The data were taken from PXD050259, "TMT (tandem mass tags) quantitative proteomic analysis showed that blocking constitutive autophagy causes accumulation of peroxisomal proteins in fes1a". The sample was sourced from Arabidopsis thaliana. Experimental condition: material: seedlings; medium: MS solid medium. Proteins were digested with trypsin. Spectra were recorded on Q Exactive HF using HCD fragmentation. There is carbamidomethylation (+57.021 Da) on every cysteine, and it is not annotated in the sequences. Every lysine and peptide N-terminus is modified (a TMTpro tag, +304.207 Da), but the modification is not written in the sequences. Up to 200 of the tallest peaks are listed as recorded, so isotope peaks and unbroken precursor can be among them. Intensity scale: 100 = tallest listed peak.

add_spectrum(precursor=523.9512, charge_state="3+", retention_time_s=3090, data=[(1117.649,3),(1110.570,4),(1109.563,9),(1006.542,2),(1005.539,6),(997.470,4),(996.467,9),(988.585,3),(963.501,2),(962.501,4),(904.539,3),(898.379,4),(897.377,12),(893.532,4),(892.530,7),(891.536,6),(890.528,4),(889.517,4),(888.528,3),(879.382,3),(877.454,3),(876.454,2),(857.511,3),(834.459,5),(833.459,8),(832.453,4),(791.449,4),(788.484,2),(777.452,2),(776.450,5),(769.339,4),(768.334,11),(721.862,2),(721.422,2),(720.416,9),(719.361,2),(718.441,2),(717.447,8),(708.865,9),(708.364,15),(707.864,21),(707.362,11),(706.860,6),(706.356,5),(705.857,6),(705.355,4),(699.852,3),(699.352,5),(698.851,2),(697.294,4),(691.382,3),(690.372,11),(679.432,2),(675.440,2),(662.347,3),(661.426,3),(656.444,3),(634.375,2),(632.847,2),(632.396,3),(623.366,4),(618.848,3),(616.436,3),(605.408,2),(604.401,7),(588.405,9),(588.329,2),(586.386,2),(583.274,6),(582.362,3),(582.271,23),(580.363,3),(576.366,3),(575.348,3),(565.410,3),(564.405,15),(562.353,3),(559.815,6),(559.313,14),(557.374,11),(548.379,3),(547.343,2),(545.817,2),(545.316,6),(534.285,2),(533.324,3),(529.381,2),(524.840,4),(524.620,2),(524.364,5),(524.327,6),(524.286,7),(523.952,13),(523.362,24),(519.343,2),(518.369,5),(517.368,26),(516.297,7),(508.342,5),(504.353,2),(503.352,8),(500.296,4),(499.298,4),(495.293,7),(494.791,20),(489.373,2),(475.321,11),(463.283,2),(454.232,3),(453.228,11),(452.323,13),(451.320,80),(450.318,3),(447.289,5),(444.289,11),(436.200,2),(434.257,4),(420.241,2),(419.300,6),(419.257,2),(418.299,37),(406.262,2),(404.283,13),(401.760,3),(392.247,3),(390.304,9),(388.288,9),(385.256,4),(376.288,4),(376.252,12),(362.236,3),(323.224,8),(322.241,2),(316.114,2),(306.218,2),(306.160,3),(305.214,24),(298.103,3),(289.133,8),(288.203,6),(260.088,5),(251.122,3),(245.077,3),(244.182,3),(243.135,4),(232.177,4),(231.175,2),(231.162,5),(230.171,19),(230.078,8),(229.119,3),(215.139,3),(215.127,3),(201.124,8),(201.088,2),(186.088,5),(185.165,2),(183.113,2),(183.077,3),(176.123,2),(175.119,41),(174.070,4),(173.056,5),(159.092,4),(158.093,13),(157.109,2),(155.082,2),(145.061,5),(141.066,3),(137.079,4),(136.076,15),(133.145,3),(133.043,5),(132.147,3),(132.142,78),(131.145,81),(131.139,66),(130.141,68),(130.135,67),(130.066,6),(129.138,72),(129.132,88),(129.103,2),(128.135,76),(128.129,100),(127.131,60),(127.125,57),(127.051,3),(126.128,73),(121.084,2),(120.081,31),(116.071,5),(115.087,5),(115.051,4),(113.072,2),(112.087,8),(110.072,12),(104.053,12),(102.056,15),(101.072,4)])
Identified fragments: y1 (175.119) | y2 (306.160) | y3 (453.228) | y4 (582.271) | y5 (697.294) | y6 (768.334) | y7 (897.377) | b1++ (231.162) | b4++ (401.760) | b6 (988.585) | b6++ (494.791) | b7++ (559.313) | b8++ (632.847) | y1-H2O (157.109) | y1-NH3 (158.093) | y2-NH3 (289.133) | y3-NH3 (436.200) | b2-NH3 (557.374) | b3-NH3 (656.444) | parent+++ (523.952) | int. EAD-H2O (298.103) | int. EAD (316.114) | immonium E (102.056) | immonium M (104.053) | immonium R-NH3 (112.087) | immonium F (120.081) | intact tag (305.214) | reporter (126.128) | reporter (127.125) | reporter (127.131) | reporter (128.129) | reporter (128.135) | reporter (129.132) | reporter (129.138) | reporter (130.135) | reporter (130.141) | reporter (131.139) | reporter (131.145) | reporter (132.142) | reporter (132.147) | reporter (133.145) | immonium F isotope (121.084) | y1 isotope (176.123) | intact tag isotope (306.218) | y3 isotope (454.232) | b6++ isotope (495.293) | parent+++ isotope (524.286) | parent+++ 2nd isotope (524.620) | b7++ isotope (559.815) | y4 isotope (583.274) | y6 isotope (769.339) | y7 isotope (898.379)
Possible identities:
1. RIVEADEFMR: 0.99
Monoisotopic mass: 1568.8306 Da
Error: +0.8 ppm
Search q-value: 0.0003